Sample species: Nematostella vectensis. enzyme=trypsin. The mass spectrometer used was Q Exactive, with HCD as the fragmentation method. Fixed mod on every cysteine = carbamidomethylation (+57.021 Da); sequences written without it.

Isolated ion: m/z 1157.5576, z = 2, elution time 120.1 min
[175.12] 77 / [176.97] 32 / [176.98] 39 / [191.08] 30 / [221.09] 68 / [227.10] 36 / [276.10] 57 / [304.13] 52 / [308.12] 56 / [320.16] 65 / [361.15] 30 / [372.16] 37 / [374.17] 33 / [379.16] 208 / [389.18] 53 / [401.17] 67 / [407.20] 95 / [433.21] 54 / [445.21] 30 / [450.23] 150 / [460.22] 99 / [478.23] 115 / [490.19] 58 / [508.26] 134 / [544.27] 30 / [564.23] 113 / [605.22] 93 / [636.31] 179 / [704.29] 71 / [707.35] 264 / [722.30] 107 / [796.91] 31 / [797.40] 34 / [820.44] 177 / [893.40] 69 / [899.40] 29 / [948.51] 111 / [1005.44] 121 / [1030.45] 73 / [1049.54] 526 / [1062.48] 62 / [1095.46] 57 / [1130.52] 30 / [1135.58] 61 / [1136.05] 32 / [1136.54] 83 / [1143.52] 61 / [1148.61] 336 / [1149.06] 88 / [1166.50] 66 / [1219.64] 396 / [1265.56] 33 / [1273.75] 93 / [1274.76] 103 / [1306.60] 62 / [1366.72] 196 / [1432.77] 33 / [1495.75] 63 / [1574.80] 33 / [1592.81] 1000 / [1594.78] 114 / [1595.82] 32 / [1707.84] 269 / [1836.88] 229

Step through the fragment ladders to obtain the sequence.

The precursor appears at m/z 1157.5576 with charge 2+; its neutral mass is 2313.101 Da.

y series, C-terminal end first, starting from the mass of water plus a proton (19.018):
y1 175.12: +156.10 = R
y3 407.20: +232.08 = perhaps M + T (order unknown)
y4 508.26: +101.06 = T
y5 636.31: +128.05 = Q
y6 707.35: +71.04 = A
y7 820.44: +113.09 = L/I
y9 1049.54: +229.10 = perhaps Q + T (order unknown)
y10 1148.61: +99.07 = V
y11 1219.64: +71.03 = A
y12 1366.72: +147.08 = F
y13 1495.75: +129.03 = E
y14 1592.81: +97.06 = P
y15 1707.84: +115.03 = D
y16 1836.88: +129.04 = E
Subtracting the last y ion from MH+: 477.23 = an unassigned stretch

In the b series, reading runs from the N-terminus and begins at a proton (1.007):
b? 379.16: +378.15 = an unassigned stretch
b? 478.23: +99.07 = V
b? 722.30: +244.07 = perhaps D + E, or M(+15.99) + P (order unknown)
b? 1095.46: +373.16 = an unassigned stretch
b? 1166.50: +71.04 = A
b? 1265.56: +99.06 = V

From these steps alone: [gap 378.15]VEDPEFAV[gap 229.10]LAQT[gap 232.08]R. L = Leu or Ile.

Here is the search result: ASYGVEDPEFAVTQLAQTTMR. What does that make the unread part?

ASYG weighs 378.154, for the gap of 378.15.
TQ weighs 229.106, for the gap of 229.10.
TM weighs 232.088, for the gap of 232.08.
The peptide's calculated mass is 2313.095 Da.

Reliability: 0.99
Assigned peaks: 1592.81 [y14+], 1049.54 [y9+], 1219.64 [y11+], 1148.61 [y10+], 1707.84 [y15+], 707.35 [y6+], 1836.88 [y16+], 379.16 [b4+], 1366.72 [y12+], 636.31 [y5+], 820.44 [y7+], 450.23 [a5+], 508.26 [y4+], 478.23 [b5+], 722.30 [b7+], 460.22 [b5-H2O+], 407.20 [y3+], 175.12 [y1+], 704.29 [b7-H2O+], 221.09 [internal YG], 401.17 [internal GVED], 1166.50 [b11+], 320.16 [internal YGV], 1495.75 [y13+], 1095.46 [b10+], 308.12 [internal SYG], 304.13 [b3-H2O+], 227.10 [internal PE], 374.17 [internal PEF], 1265.56 [b12+], 1574.80 [y14-H2O+], 796.91 [y14++], 544.27 [internal PEFAV], 361.15 [b4-H2O+], 445.21 [internal PEFA]